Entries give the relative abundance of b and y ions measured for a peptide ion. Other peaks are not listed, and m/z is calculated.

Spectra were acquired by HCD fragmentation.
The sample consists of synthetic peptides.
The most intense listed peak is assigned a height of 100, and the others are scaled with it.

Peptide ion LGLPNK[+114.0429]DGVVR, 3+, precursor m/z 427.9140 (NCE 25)
(171.113 6) b2
(175.119 2) y1
(274.187 5) y2
(284.197 4) b3
(369.219 1) b6++
(373.256 2) y3
(394.225 3) y6++
(430.277 16) y4
(451.246 2) y7++
(495.293 1) b5
(499.773 100) y8++
(545.304 16) y5
(556.315 10) y9++
(584.825 9) y10++
(787.442 2) y6
(901.485 2) y7
(998.538 3) y8

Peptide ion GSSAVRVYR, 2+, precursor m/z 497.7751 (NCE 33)
(145.061 25) b2
(175.119 100) y1
(303.130 17) b4
(338.182 17) y2
(382.232 8) y6++
(425.748 17) y7++
(437.251 42) y3
(558.299 17) b6
(657.368 17) b7
(820.431 42) b8

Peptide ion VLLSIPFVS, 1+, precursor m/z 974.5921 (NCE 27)
(205.118 2) y2
(213.160 10) b2
(326.244 10) b3
(352.187 2) y3
(413.276 24) b4
(449.239 100) y4
(526.360 9) b5
(562.324 5) y5

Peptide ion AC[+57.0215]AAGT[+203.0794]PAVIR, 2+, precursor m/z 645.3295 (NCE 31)
(175.119 17) y1
(232.075 100) b2
(288.203 12) y2
(303.112 88) b3
(374.149 20) b4
(387.271 5) y3
(431.171 6) b5
(458.309 2) y4
(555.361 94) y5
(859.488 9) y6
(916.510 35) y7
(987.547 25) y8
(1058.584 38) y9

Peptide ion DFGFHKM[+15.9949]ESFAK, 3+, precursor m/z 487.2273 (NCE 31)
(147.113 18) y1
(218.150 11) y2
(263.103 13) b2
(320.124 5) b3
(365.218 4) y3
(428.715 5) y7++
(452.250 8) y4
(497.245 35) y8++
(570.779 10) y9++
(581.293 6) y5
(599.290 100) y10++
(672.824 6) y11++
(728.328 8) y6
(856.423 9) y7
(993.482 1) y8

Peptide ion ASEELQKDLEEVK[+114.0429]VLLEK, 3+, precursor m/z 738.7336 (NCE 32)
(147.113 45) y1
(159.076 35) b2
(276.155 45) y2
(288.119 12) b3
(389.239 67) y3
(417.162 38) b4
(422.269 14) y6++
(451.217 15) b8++
(471.803 31) y7++
(502.324 63) y4
(507.759 3) b9++
(530.246 18) b5
(536.324 6) y8++
(572.280 7) b10++
(600.845 4) y9++
(601.392 79) y5
(636.801 10) b11++
(657.387 4) y10++
(658.304 15) b6
(778.948 32) y12++
(786.399 5) b7
(807.404 5) b13++
(842.978 16) y13++
(843.530 100) y6
(856.939 3) b14++
(899.520 30) y14++
(901.426 52) b8
(913.481 5) b15++
(942.598 42) y7
(964.041 28) y15++
(1014.510 25) b9
(1028.562 21) y16++
(1071.641 40) y8
(1072.078 9) y17++
(1143.553 24) b10
(1200.683 20) y9
(1272.595 20) b11
(1313.767 6) y10
(1371.664 15) b12
(1428.794 13) y11
(1556.889 6) y12

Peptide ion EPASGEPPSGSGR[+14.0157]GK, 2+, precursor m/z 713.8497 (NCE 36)
(227.103 2) b2
(380.209 12) y8++
(428.735 60) y9++
(431.272 1) y4
(442.193 5) b5
(518.305 2) y5
(571.236 4) b6
(575.326 5) y6
(649.328 2) y14++
(662.358 6) y7
(759.411 24) y8
(856.464 100) y9
(985.506 3) y10
(1042.528 9) y11
(1129.560 10) y12
(1200.597 6) y13

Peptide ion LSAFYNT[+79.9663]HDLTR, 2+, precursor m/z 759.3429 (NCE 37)
(175.119 46) y1
(201.123 42) b2
(272.160 23) b3
(276.167 31) y2
(389.251 85) y3
(504.278 69) y4
(550.232 7) y8++
(623.766 10) y9++
(641.337 100) y5
(936.393 12) y7